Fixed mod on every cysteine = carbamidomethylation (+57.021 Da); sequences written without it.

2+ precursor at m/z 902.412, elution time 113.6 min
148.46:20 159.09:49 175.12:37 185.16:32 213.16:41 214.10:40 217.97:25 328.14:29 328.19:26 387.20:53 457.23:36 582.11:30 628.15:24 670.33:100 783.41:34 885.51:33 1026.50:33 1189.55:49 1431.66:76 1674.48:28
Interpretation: WWNQYENLPWPDR
Confidence: very strong
Monoisotopic mass: 1802.8165 Da
Share of listed intensity explained: 54%
Backbone bonds with an ion: 7 of 12
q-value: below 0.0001
Protein match: Bestrophin-1 (BEST1, O76090)
Location: 93-105
Observed mass: 1802.809 Da
Stretches of unproven order: N3-Q4, E6-N7, P9-W10, P11-D12
Assigned peaks: 175.12 y(1); 387.20 y(3); 670.33 y(5); 783.41 y(6); 1026.50 y(8); 1189.55 y(9); 1431.66 y(11); 159.09 immonium W

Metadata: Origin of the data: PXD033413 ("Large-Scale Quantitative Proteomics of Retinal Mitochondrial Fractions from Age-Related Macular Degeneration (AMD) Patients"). Sample species: Homo sapiens. Recorded for this sample: material: retinal pigment epithelium, organelle-enriched fraction; clinical group: early AMD (Minnesota Grading System stage 2). Enzyme: trypsin. The measurements were made on Orbitrap Fusion Lumos.